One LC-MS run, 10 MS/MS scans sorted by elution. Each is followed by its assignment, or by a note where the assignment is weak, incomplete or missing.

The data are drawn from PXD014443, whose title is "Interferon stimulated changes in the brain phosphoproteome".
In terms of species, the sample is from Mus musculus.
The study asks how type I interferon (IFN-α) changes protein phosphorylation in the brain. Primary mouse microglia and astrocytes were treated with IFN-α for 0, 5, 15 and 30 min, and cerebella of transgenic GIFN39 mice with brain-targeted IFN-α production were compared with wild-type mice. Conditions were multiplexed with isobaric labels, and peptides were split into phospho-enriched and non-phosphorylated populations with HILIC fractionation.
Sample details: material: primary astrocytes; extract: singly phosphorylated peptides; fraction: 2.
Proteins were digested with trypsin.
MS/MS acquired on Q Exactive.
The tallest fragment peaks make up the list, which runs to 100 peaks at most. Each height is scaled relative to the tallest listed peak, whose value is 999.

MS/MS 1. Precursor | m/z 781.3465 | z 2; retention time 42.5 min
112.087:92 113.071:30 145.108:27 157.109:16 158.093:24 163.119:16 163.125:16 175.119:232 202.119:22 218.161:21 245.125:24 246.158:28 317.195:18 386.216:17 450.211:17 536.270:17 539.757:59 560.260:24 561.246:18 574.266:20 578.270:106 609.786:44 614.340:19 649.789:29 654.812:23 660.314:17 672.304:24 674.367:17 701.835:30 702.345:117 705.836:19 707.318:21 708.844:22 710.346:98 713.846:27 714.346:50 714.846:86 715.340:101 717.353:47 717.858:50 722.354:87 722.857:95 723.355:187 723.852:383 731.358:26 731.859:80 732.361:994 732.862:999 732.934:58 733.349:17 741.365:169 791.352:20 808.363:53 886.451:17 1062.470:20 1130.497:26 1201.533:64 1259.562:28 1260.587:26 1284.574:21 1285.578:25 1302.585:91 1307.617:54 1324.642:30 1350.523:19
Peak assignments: {"y1": 175.119, "y4": 450.211, "y5": 578.270, "y6": 707.318, "y7": 808.363, "y10(2+)": 539.757, "b1": 246.158, "b2": 317.195, "y1-H2O": 157.109, "y1-NH3": 158.093, "y2-NH3": 245.125, "y5-H2O": 560.260, "y5-NH3": 561.246, "y11-H3PO4(2+)": 574.266, "y12-H3PO4(2+)": 609.786, "b3-H3PO4": 386.216, "b8-H3PO4": 886.451, "b10-H3PO4(2+)": 536.270, "a1": 218.161, "parent-H3PO4(2+)": 732.361, "imm. R-NH3": 112.087, "intact tag": 145.108, "parent-H3PO4(2+) isotope": 732.862}
Match: [iTRAQ4plex]-TAS[Phospho]GGRTEQGMSR, 0.98
Modified residues: an iTRAQ 4-plex tag on the N-terminus and phosphorylation on S3 | Chemical formula: C54[13C]3H101N21[15N]O25PS | Intensity explained: 55% | Precursor neutral mass: 1560.678 Da

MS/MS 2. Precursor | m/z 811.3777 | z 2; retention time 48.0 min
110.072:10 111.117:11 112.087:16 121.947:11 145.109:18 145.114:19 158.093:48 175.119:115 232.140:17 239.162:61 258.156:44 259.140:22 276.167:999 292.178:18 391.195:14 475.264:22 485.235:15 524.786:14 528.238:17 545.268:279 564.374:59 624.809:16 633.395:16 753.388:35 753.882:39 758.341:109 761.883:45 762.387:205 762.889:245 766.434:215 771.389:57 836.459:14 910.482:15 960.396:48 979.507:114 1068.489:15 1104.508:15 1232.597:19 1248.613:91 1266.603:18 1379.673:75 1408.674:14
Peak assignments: {"y1": 175.119, "y2": 276.167, "y3": 391.195, "y5": 545.268, "b1": 292.178, "b2": 564.374, "b4": 766.434, "b6": 910.482, "y1-NH3": 158.093, "y2-H2O": 258.156, "y2-NH3": 259.140, "y5-NH3": 528.238, "y8-H3PO4": 758.341, "y10-H3PO4": 960.396, "y11-H3PO4": 1232.597, "b3-H2O": 633.395, "b7-H3PO4": 979.507, "b10-H3PO4": 1248.613, "b10-H3PO4(2+)": 624.809, "parent-H3PO4(2+)": 762.387, "int. K[iTRAQ4plex]SD": 475.264, "imm. R-NH3": 112.087, "intact tag": 145.109, "parent-H3PO4(2+) isotope": 762.889}
Match: [iTRAQ4plex]-FK[iTRAQ4plex]SDSGS[Phospho]PGDTR, 0.98
Modified residues: an iTRAQ 4-plex tag on the N-terminus, an iTRAQ 4-plex tag on K2 and phosphorylation on S7 | Chemical formula: C59[13C]6H105N18[15N]2O26P | Intensity explained: 85% | Precursor neutral mass: 1620.741 Da

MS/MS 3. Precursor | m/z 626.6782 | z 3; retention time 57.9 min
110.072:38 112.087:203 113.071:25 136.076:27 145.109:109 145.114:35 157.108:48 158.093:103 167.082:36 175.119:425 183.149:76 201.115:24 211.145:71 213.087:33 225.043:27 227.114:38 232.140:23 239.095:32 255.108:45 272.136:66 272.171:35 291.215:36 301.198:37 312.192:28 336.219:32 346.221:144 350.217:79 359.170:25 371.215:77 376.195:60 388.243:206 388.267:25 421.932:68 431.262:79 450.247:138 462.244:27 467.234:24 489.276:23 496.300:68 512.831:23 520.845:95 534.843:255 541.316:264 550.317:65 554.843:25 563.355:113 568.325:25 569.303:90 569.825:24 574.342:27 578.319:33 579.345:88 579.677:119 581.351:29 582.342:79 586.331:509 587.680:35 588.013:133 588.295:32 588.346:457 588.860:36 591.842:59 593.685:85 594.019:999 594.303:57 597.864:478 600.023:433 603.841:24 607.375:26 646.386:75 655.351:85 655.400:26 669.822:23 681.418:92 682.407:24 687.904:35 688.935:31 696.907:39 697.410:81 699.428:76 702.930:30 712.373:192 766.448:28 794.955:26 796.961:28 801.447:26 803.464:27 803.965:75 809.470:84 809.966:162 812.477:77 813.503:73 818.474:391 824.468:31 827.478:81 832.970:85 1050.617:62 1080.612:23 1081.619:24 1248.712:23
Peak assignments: {"y1": 175.119, "y3": 376.195, "y4": 489.276, "y5": 586.331, "b1": 232.140, "b2": 388.243, "b5": 699.428, "b5(2+)": 350.217, "b7(2+)": 534.843, "b8(2+)": 563.355, "y1-H2O": 157.108, "y1-NH3": 158.093, "y2-NH3": 272.136, "y3-NH3": 359.170, "y5-H2O": 568.325, "y5-NH3": 569.303, "y6-H3PO4": 655.351, "y7-H3PO4": 712.373, "y9-H3PO4": 1081.619, "y9-H3PO4(2+)": 541.316, "y10-H3PO4(2+)": 591.842, "y12-H3PO4(2+)": 696.907, "b2-NH3": 371.215, "b4-NH3": 581.351, "b5-H2O": 681.418, "b5-NH3": 682.407, "b8-NH3(2+)": 554.843, "b9-H3PO4(2+)": 597.864, "b10-H3PO4(2+)": 646.386, "b11-H3PO4(2+)": 702.930, "b13-H3PO4(2+)": 803.464, "parent-H3PO4(3+)": 594.019, "int. PL-CO": 183.149, "int. PL": 211.145, "int. PLT": 312.192, "imm. R-NH3": 112.087, "intact tag": 145.109}
Match: [iTRAQ4plex]-SRPLTPK[iTRAQ4plex]GS[Phospho]PLSNR, 0.99
Modified residues: an iTRAQ 4-plex tag on the N-terminus, an iTRAQ 4-plex tag on K7 and phosphorylation on S9 | Chemical formula: C72[13C]6H137N24[15N]2O25P | Intensity explained: 54% | Precursor neutral mass: 1877.013 Da

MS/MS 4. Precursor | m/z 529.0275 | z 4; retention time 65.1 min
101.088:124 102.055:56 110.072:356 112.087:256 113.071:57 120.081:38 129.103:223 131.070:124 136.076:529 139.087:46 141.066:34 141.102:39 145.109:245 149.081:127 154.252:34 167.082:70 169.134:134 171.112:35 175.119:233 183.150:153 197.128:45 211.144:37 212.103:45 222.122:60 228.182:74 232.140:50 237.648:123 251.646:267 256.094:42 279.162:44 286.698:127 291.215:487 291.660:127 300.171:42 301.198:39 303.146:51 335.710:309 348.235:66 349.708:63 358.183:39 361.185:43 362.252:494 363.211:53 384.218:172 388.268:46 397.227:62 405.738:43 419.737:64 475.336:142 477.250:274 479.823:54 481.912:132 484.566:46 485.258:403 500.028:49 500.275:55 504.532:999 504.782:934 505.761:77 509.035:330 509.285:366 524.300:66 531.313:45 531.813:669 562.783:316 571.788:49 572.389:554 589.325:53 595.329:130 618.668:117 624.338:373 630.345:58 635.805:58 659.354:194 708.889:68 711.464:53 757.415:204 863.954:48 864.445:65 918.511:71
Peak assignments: {"y1": 291.215, "y2": 362.252, "y3": 475.336, "y4": 572.389, "y4(2+)": 286.698, "y8(2+)": 531.813, "y9(2+)": 589.325, "b1": 232.140, "b3(2+)": 251.646, "b4(2+)": 300.171, "b5(2+)": 349.708, "y5-NH3": 711.464, "y11-H3PO4(2+)": 659.354, "y12-H3PO4(2+)": 708.889, "y13-H3PO4(2+)": 757.415, "b3-NH3": 485.258, "b4-NH3(2+)": 291.660, "b6-H3PO4(2+)": 384.218, "b7-H3PO4(2+)": 419.737, "b8-H3PO4(2+)": 477.250, "b9-H3PO4(2+)": 505.761, "b10-H3PO4(2+)": 562.783, "parent-H3PO4(4+)": 504.532, "int. PV-CO": 169.134, "int. PL-CO": 183.150, "int. PV": 197.128, "int. PL": 211.144, "imm. R-NH3": 112.087, "imm. Y": 136.076, "intact tag": 145.109, "parent-H3PO4(4+) isotope": 504.782}
Match: [iTRAQ4plex]-SNRPVS[Phospho]ADGNYRPLAK[iTRAQ4plex], 0.99
Modified residues: an iTRAQ 4-plex tag on the N-terminus, phosphorylation on S6 and an iTRAQ 4-plex tag on K16 | Chemical formula: C82[13C]6H146N27[15N]2O29P | Intensity explained: 63% | Precursor neutral mass: 2112.081 Da

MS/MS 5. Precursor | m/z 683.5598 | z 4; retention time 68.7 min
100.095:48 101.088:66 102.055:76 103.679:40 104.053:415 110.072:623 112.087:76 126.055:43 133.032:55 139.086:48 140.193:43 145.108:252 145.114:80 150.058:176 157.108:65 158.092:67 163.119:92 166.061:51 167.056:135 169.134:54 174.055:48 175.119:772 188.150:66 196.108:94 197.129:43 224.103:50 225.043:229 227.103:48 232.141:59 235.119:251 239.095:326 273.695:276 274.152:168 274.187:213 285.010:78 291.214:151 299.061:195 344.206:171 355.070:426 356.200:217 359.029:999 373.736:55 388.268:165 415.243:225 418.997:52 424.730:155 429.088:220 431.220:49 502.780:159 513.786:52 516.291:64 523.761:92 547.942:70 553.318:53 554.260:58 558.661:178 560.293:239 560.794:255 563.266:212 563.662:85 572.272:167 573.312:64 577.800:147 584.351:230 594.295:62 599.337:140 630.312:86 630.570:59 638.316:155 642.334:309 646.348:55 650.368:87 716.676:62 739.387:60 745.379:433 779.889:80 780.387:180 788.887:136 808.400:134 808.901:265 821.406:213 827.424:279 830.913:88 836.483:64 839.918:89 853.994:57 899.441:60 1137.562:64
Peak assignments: {"y1": 175.119, "y2": 274.187, "y5": 599.337, "y7": 827.424, "y11(2+)": 577.800, "y12(3+)": 431.220, "y14(2+)": 745.379, "b2": 344.206, "b3": 415.243, "b4": 516.291, "b5": 573.312, "y1-H2O": 157.108, "y1-NH3": 158.092, "y11-NH3": 1137.562, "y15-H3PO4(2+)": 779.889, "b6-H3PO4": 642.334, "b7-H3PO4": 739.387, "a1": 188.150, "imm. M": 104.053, "imm. H": 110.072, "imm. R-NH3": 112.087, "intact tag": 145.108}
Match: [iTRAQ4plex]-AQATGS[Phospho]PHTS[Phospho]PTHGGGRPMPMPVR, 0.90
Modified residues: an iTRAQ 4-plex tag on the N-terminus, phosphorylation on S6 and phosphorylation on S10 | Chemical formula: C105[13C]3H177N36[15N]O38P2S2 | Intensity explained: 34% | Precursor neutral mass: 2730.210 Da

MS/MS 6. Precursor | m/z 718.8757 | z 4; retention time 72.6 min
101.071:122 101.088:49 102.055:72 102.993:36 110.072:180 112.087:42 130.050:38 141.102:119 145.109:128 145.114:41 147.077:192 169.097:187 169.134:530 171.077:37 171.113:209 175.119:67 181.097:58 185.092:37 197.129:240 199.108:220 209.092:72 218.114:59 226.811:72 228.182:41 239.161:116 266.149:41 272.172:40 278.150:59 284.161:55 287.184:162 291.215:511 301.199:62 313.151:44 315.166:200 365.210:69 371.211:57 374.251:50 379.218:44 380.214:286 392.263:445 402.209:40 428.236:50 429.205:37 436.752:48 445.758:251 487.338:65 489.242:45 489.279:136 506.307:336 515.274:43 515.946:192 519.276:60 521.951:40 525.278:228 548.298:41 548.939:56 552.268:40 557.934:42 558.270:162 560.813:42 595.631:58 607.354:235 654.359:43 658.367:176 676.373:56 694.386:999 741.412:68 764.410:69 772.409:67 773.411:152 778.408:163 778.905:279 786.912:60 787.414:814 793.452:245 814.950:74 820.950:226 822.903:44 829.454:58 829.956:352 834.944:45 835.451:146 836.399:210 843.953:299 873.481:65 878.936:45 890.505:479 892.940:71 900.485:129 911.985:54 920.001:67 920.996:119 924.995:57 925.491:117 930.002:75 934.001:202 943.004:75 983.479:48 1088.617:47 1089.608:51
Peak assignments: {"y1": 291.215, "y2": 392.263, "y3": 506.307, "y4": 607.354, "y5": 694.386, "y6": 793.452, "y7": 890.505, "y7(2+)": 445.758, "y9": 1088.617, "b5(2+)": 429.205, "b13(2+)": 836.399, "b13(3+)": 557.934, "b14(2+)": 892.940, "b14(3+)": 595.631, "y2-H2O": 374.251, "y3-NH3": 489.279, "y5-H2O": 676.373, "y7-NH3": 873.481, "y7-H2O(2+)": 436.752, "b3-H3PO4(2+)": 287.184, "b5-H3PO4(2+)": 380.214, "b13-H3PO4(2+)": 787.414, "b14-H3PO4(2+)": 843.953, "b16-H3PO4(2+)": 943.004, "b16-NH3(2+)": 983.479, "int. PV-CO": 169.134, "int. PT-CO": 171.113, "int. PT-H2O": 181.097, "int. PS": 185.092, "int. PV": 197.129, "int. PT": 199.108, "int. PVS-H2O": 266.149, "int. PVS": 284.161, "int. PSQ": 313.151, "imm. Q": 101.071, "imm. R-NH3": 112.087, "intact tag": 145.109}
Match: [iTRAQ4plex]-K[iTRAQ4plex]SS[Phospho]ADSTSARPSQIPTPVSTNTK[iTRAQ4plex], 0.65; [iTRAQ4plex]-K[iTRAQ4plex]S[Phospho]SADSTSARPSQIPTPVSTNTK[iTRAQ4plex], 0.35
Same sequence; the site is what is uncertain.
Precursor neutral mass: 2871.474 Da

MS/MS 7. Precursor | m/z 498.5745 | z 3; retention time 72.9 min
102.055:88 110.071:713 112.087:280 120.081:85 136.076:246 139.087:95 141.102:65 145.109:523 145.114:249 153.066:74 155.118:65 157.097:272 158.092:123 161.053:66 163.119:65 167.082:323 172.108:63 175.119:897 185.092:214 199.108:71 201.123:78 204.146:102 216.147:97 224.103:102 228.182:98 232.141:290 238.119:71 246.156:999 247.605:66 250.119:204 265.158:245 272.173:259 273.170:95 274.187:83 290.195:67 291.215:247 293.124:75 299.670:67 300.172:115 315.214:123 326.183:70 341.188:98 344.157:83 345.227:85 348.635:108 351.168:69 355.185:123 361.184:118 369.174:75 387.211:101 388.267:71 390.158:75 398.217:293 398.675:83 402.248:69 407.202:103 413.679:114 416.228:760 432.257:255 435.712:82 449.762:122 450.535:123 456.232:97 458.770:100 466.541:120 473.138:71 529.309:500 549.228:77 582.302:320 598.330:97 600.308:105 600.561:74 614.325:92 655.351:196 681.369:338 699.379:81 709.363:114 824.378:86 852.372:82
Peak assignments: {"y1": 175.119, "y4": 432.257, "y5": 529.309, "y5(2+)": 265.158, "b1": 232.141, "b3": 416.228, "b5": 600.308, "y1-NH3": 158.092, "y6-H3PO4": 598.330, "y6-H3PO4(2+)": 299.670, "y7-H3PO4": 699.379, "b3-H2O": 398.217, "b5-H2O": 582.302, "a1": 204.146, "int. PSPS": 369.174, "imm. R-NH3": 112.087, "intact tag": 145.109}
Match: [iTRAQ4plex]-SPSPSPTS[Phospho]PGSLR, 0.95
Modified residues: an iTRAQ 4-plex tag on the N-terminus and phosphorylation on S8 | Chemical formula: C57[13C]3H101N17[15N]O24P | Intensity explained: 37% | Precursor neutral mass: 1492.702 Da

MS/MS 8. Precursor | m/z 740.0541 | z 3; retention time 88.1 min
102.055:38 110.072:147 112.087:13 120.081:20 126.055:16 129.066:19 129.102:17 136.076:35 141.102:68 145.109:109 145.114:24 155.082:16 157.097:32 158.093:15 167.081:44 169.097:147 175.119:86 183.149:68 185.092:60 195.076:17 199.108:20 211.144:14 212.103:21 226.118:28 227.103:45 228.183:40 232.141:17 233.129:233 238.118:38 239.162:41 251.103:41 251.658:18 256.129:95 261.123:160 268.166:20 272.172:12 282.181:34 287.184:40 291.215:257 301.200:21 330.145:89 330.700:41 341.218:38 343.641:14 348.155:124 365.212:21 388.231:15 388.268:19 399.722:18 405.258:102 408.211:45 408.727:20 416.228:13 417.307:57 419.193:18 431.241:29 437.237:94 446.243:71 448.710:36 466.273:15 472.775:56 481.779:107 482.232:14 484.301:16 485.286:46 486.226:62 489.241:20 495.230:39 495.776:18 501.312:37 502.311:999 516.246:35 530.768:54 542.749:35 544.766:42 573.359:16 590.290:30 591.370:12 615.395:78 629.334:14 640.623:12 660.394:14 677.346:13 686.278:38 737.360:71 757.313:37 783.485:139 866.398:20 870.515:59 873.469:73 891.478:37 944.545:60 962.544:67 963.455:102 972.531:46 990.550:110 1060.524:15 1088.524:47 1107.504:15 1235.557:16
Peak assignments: {"y1": 291.215, "y2": 405.258, "y3": 502.311, "y3(2+)": 251.658, "y4": 615.395, "y6": 783.485, "y7": 870.515, "b1": 417.307, "b3": 591.370, "b7(2+)": 495.230, "b8": 1088.524, "b8(2+)": 544.766, "y2-NH3": 388.231, "y3-H2O": 484.301, "y3-NH3": 485.286, "b3-H2O": 573.359, "b3-H2O(2+)": 287.184, "b4-H3PO4": 660.394, "b4-H3PO4(2+)": 330.700, "b7-H3PO4": 891.478, "b7-H3PO4(2+)": 446.243, "b7-H2O(2+)": 486.226, "b8-H3PO4": 990.550, "b8-H3PO4(2+)": 495.776, "a8": 1060.524, "int. GV-CO": 129.102, "int. PA-CO": 141.102, "int. GV": 157.097, "int. SP-H2O": 167.081, "int. PA": 169.097, "int. IP-CO": 183.149, "int. SP": 185.092, "int. IP": 211.144, "int. PN": 212.103, "int. PY-CO": 233.129, "int. SPA-H2O": 238.118, "int. YS": 251.103, "int. SPA": 256.129, "int. PY": 261.123, "int. PAI": 282.181, "int. PYS-H2O": 330.145, "int. PYS": 348.155, "int. YSPA": 419.193, "int. PYSPA": 516.246, "int. PYSPAI": 629.334, "imm. Y": 136.076, "intact tag": 145.109}
Match: [iTRAQ4plex]-K[iTRAQ4plex]SSS[Phospho]SSGVPYSPAIPNK[iTRAQ4plex], 0.55; [iTRAQ4plex]-K[iTRAQ4plex]SS[Phospho]SSSGVPYSPAIPNK[iTRAQ4plex], 0.25; [iTRAQ4plex]-K[iTRAQ4plex]S[Phospho]SSSSGVPYSPAIPNK[iTRAQ4plex], 0.10
Same sequence; the site is what is uncertain.
Precursor neutral mass: 2217.140 Da

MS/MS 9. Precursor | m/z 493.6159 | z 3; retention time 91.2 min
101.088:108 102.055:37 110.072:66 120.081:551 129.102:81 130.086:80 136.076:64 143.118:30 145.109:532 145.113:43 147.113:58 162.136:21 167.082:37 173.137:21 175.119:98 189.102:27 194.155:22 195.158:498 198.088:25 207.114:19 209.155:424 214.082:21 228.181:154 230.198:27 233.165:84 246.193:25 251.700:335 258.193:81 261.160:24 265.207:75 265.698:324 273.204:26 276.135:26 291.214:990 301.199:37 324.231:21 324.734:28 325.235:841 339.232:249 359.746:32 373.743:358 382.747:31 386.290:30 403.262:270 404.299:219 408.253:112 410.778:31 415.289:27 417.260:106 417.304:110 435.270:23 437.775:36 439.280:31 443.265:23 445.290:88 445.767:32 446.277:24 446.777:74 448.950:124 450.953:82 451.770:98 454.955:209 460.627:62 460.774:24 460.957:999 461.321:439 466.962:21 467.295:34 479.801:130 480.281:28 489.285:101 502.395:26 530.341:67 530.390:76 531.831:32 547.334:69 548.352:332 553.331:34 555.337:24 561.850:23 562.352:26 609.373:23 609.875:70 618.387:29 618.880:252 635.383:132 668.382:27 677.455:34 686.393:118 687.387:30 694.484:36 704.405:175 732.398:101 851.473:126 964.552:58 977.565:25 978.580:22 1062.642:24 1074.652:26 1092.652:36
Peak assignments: {"y1": 291.214, "y2": 404.299, "y3": 461.321, "y4": 548.352, "y5": 635.383, "b1": 417.304, "b1(2+)": 209.155, "b2": 530.390, "b2(2+)": 265.698, "b3": 677.455, "b3(2+)": 339.232, "y1-H2O": 273.204, "y2-H2O": 386.290, "y4-H2O": 530.341, "y6-H3PO4": 704.405, "y7-H3PO4": 851.473, "y8-H3PO4": 964.552, "b4-H3PO4(2+)": 373.743, "b5-H3PO4(2+)": 417.260, "b6-H3PO4(2+)": 460.774, "b7-H3PO4": 977.565, "b7-H3PO4(2+)": 489.285, "a2": 502.395, "parent-H3PO4(3+)": 460.957, "int. LF-CO": 233.165, "int. LF": 261.160, "imm. F": 120.081, "intact tag": 145.109}
Match: [iTRAQ4plex]-K[iTRAQ4plex]LFS[Phospho]SSGLK[iTRAQ4plex], 0.98
Modified residues: an iTRAQ 4-plex tag on the N-terminus, an iTRAQ 4-plex tag on K1, phosphorylation on S4 and an iTRAQ 4-plex tag on K9 | Chemical formula: C56[13C]9H112N14[15N]3O19P | Intensity explained: 54% | Precursor neutral mass: 1477.826 Da

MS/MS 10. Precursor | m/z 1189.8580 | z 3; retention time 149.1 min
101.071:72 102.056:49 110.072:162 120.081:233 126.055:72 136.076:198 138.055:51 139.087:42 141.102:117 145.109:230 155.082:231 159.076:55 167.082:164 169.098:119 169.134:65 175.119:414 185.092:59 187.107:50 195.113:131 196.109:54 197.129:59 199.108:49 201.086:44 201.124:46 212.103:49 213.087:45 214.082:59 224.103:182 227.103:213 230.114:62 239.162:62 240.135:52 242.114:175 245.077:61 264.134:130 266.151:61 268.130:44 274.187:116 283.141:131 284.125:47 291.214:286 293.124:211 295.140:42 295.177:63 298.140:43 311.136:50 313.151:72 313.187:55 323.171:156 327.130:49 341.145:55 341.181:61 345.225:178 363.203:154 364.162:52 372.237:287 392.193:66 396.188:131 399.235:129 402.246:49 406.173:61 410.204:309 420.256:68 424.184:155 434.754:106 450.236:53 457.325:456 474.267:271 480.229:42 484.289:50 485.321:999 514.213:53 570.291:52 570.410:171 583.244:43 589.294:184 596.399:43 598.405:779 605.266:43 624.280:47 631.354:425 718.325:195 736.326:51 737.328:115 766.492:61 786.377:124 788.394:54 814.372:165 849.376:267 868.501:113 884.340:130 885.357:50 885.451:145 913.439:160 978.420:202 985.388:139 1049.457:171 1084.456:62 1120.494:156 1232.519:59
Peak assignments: {"y1": 175.119, "y2": 274.187, "y3": 345.225, "y4": 474.267, "y5": 589.294, "y7": 849.376, "y8": 978.420, "y9": 1049.457, "y10": 1120.494, "b3": 372.237, "b4": 485.321, "b5": 598.405, "b7": 766.492, "y11-NH3": 1232.519, "a4": 457.325, "a5": 570.410, "int. PAGG": 283.141, "int. GPE": 284.125, "int. PEA": 298.140, "int. PEATD": 514.213, "imm. E": 102.056, "intact tag": 145.109}
Match: [iTRAQ4plex]-LGGLLPAGGENGPEATDVS[Phospho]DEDEAAEMEDEAVR, 0.55; [iTRAQ4plex]-LGGLLPAGGENGPEAT[Phospho]DVSDEDEAAEMEDEAVR, 0.35
Same sequence; the site is what is uncertain.
Precursor neutral mass: 3566.552 Da